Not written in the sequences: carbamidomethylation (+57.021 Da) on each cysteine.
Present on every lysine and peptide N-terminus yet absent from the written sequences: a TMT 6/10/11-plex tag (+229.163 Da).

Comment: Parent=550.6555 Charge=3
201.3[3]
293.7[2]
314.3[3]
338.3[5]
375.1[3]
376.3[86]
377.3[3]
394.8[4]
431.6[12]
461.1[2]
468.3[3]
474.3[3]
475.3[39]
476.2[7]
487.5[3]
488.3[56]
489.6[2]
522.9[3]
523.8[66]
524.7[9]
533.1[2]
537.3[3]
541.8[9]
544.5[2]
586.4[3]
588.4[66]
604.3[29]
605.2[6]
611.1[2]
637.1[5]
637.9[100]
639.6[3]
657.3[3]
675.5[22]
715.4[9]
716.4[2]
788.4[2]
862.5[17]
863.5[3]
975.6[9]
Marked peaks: 376.3 y1 +K; 475.3 y2 +V; 604.3 y3 +Q[Deamidated]; 675.5 y4 +A; 338.3 y4(2+); 788.4 y5 +I; 394.8 y5(2+); 468.3 y6(2+) +F; 715.4 b5; 862.5 b6 +F; 431.6 b6(2+); 975.6 b7 +I; 488.3 b7(2+); 523.8 b8(2+) +A; 588.4 b9(2+) +Q[Deamidated]; 637.9 b10(2+) +V; 586.4 y3-H2O; 377.3 y1 iso1; 476.2 y2 iso1; 605.2 y3 iso1; 716.4 b5 iso1; 863.5 b6 iso1
Best candidate: DDIAAFIAQ[Deamidated]VK
Match probability: 0.99
Competing matches: none in contention
PTMs: deamidation on Q9
Theoretical neutral mass: 1648.9442 Da
Precursor mass error: +0.3 ppm
Matched intensity: 90%
Bond coverage: 6 of 10
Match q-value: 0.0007

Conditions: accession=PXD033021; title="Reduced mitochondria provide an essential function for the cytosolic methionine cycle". The sample is from Paratrimastix pyriformis. Sample conditions: material: cells; tmt channels: differential centrifugation subcellular fractions (LOPIT). The protease used was trypsin. Mass spectrometer Orbitrap Fusion, fragmentation CID. Expect fragment mass errors of up to 0.5 m/z.